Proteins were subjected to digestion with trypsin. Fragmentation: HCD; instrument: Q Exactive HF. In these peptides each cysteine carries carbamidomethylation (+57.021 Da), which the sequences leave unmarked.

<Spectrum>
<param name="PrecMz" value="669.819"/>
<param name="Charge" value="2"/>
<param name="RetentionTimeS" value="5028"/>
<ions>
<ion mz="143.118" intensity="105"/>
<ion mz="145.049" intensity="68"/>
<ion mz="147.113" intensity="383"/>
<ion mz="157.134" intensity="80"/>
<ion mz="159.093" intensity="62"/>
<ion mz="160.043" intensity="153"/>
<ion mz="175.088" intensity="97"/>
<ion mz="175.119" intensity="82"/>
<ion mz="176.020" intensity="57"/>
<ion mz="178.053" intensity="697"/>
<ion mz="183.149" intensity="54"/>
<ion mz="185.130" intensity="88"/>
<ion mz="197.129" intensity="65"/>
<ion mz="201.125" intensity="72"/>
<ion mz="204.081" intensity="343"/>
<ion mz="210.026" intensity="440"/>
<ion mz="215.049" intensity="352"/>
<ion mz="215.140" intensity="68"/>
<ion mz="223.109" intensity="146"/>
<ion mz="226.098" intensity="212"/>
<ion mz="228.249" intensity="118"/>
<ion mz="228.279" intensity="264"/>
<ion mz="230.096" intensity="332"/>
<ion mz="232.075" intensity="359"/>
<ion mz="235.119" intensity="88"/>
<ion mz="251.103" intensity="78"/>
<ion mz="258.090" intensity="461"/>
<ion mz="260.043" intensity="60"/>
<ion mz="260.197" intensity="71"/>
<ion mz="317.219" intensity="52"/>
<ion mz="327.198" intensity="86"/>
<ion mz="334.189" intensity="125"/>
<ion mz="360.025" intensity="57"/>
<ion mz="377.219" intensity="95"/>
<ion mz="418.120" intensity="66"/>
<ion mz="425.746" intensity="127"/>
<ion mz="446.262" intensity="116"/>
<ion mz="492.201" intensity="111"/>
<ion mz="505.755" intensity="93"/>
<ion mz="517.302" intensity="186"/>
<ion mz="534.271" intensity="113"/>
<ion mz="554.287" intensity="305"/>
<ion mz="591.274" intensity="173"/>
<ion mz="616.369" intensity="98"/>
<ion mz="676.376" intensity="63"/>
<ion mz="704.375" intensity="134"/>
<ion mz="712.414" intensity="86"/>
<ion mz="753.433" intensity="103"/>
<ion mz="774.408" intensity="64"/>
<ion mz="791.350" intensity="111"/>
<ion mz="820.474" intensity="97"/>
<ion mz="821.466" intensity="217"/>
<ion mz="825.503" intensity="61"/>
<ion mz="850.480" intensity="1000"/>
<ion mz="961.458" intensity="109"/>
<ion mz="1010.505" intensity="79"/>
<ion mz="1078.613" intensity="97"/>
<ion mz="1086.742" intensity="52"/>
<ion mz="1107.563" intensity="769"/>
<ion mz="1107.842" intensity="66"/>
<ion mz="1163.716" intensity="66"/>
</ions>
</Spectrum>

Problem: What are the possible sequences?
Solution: ACPCPHVAEGLK (confidence 0.99)

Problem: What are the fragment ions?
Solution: 850.48: y8 | 1107.56: y10 | 258.09: CP internal | 147.11: y1 | 232.08: b2 | 204.08: a2 | 230.10: CP-CO internal | 554.29: y10(2+) | 517.30: y5 | 591.27: PCPHV internal | 425.75: y8(2+) | 334.19: PHV internal | 446.26: y4 | 534.27: PHVAE internal | 492.20: PCPH internal | 753.43: y7 | 616.37: y6 | 377.22: y7(2+) | 505.76: y9(2+) | 235.12: PH internal | 1010.51: y9 | 260.20: y2 | 418.12: CPC internal | 317.22: y3

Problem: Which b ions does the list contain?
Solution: b2.